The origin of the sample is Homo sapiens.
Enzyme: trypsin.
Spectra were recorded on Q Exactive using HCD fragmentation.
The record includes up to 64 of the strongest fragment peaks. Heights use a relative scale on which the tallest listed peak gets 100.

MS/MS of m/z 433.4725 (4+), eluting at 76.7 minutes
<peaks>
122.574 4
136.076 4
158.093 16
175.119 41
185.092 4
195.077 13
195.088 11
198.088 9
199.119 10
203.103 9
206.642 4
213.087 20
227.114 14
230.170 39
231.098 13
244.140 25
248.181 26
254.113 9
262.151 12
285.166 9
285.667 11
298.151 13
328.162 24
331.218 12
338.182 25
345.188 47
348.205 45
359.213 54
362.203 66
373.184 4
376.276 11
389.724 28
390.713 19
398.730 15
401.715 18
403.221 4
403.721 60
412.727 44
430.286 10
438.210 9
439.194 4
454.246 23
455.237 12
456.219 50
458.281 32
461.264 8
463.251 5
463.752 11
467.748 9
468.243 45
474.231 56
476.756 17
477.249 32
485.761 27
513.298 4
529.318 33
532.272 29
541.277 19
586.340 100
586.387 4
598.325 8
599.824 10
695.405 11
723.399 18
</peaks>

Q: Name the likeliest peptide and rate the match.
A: [+229.1629]-EVAGHTEQLQM[+15.9949]SR (98%)

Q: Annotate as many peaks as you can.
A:
175.119	y1
262.151	y2
359.213	b1
458.281	b2
529.318	b3
586.340	b4
723.399	b5
362.203	b5^2
412.727	b6^2
477.249	b7^2
541.277	b8^2
158.093	y1-NH3
244.140	y2-H2O
122.574	y2-H2O^2
345.188	y3-CH4SO
403.721	b6-H2O^2
468.243	b7-H2O^2
532.272	b8-H2O^2
331.218	a1
430.286	a2
695.405	a5
195.088	internal GH
203.103	internal TE-CO
213.087	internal TE-H2O
231.098	internal TE
230.170	cleaved tag

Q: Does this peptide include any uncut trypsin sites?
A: The peptide contains none.

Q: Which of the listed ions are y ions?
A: y1 and y2.

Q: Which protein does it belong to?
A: Keratin, type I cytoskeletal 19 (KRT19, P08727), residues 281 to 293.